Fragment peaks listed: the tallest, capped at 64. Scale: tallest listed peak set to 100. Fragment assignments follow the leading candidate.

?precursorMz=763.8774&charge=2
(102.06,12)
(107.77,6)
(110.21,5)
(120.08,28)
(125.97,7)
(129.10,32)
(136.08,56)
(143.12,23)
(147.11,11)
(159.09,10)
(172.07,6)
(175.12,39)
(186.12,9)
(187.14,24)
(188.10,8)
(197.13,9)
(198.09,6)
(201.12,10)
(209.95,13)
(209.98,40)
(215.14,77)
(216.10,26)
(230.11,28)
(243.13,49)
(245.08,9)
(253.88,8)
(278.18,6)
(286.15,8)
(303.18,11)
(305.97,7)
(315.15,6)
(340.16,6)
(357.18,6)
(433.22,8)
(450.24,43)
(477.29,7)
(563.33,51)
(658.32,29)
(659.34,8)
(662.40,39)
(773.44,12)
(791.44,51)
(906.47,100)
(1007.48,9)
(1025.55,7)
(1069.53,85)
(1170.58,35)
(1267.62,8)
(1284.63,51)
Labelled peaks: 102.06 = Imm-E, 120.08 = Imm-F, 136.08 = Imm-Y, 175.12 = y1, 188.10 = internal-NT-CO, 198.09 = internal-NT-H2O, 215.14 = a2, 216.10 = internal-NT, 243.13 = b2, 245.08 = internal-DE, 286.15 = y2-NH3, 303.18 = y2, 357.18 = b3, 433.22 = y3-NH3, 450.24 = y3, 563.33 = y4, 662.40 = y5, 773.44 = y6-H2O, 791.44 = y6, 906.47 = y7, 1069.53 = y8, 1170.58 = y9, 1284.63 = y10
Proposed sequence: LENTYDEVLFQR
Chance of being right: 99%
Also possible: none in contention
PTMs: none
Calculated mass: 1525.7413 Da
Mass error: -0.7 ppm
Intensity explained: 71%
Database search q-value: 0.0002
Protein match: ABC-type transport system, multidrug-family ATP-binding protein/permease (CD630_14720, Q18BZ2)
Neutral mass: 1525.740 Da

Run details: The sample was sourced from Clostridioides difficile 630. Sample conditions: strain: 630; material: spores; extract: total spore proteins, urea 8 M. Cleaved with trypsin. Fragmentation: HCD; instrument: Q Exactive HF.